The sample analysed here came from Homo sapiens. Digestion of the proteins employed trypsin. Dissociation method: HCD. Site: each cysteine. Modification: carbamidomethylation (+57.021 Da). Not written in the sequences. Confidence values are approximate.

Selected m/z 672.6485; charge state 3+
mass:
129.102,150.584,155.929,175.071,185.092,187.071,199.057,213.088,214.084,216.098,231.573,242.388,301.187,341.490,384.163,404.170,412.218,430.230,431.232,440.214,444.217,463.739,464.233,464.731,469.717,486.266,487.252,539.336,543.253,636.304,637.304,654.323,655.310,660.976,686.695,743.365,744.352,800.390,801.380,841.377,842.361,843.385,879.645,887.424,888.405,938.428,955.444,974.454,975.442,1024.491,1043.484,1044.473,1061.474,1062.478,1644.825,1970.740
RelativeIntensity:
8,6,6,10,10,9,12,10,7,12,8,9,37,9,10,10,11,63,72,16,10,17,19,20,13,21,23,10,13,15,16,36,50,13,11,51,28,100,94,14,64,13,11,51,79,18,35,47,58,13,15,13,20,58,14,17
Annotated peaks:
- 129.102: y1-H2O
- 175.071: int. SS
- 185.092: a2
- 187.071: int. GE
- 213.088: b2
- 216.098: int. SGA
- 301.187: y3
- 384.163: b8-H2O 2+
- 412.218: y4-NH3
- 444.217: y10 2+
- 469.717: b10-NH3 2+
- 486.266: y5
- 636.304: y15-NH3 2+
- 654.323: y7-H2O
- 655.310: y7-NH3
- 743.365: y8
- 800.390: y9
- 842.361: b9
- 887.424: y10
- 938.428: b10-NH3
- 955.444: b10
- 974.454: y11
- 1043.484: y12-H2O
- 1044.473: y12-NH3
- 1061.474: y12
Putative peptide: DPSKN(+0.98)QGGGLSSSGAGEGQGPK
Assignment confidence: toss-up, 55%
Lower-ranked matches: DPSKNQ(+0.98)GGGLSSSGAGEGQGPK (long shot, 30%)
Neutral mass: 2014.924 Da